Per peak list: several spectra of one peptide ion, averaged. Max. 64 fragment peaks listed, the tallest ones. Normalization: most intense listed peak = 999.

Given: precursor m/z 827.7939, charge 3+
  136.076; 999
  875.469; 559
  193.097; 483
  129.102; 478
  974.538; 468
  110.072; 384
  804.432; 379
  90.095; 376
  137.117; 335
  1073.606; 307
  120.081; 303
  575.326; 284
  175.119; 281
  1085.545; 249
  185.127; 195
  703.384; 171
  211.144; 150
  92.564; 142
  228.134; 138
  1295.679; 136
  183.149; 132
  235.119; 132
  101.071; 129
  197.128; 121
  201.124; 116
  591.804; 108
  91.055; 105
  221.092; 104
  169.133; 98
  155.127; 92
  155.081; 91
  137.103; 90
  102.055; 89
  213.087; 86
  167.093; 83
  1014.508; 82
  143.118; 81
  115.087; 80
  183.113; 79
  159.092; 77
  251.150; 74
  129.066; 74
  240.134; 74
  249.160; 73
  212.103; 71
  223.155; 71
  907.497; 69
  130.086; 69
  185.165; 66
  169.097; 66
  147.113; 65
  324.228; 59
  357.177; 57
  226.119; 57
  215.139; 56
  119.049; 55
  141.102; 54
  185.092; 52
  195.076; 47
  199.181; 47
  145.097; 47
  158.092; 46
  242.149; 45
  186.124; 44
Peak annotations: 175.119 y1 | 575.326 y6 | 703.384 y7 | 804.432 y8 | 875.469 y9 | 974.538 y10 | 1073.606 y11 | 129.066 b2 | 228.134 b3 | 357.177 b4 | 1014.508 b10 | 1085.545 b11 | 591.804 b12 2+ | 1295.679 b13 | 158.092 y1-NH3 | 101.071 a2 | 324.228 int PLI | 102.055 E immonium
Peptide: GAVETAEKLDAPLIVVATQGGKSAR [99%]
Formula: C107H185N31O36; Explained intensity: 35%; Backbone bonds with an ion: 14 of 24; Protein match: Pyruvate kinase I (pykF, P0AD61); Position in protein: 361-385; Order not fixed by the main ion series: G1-A2, T5-D10, G20-A24

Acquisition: The sample originates from Escherichia coli. Fragmentation: HCD.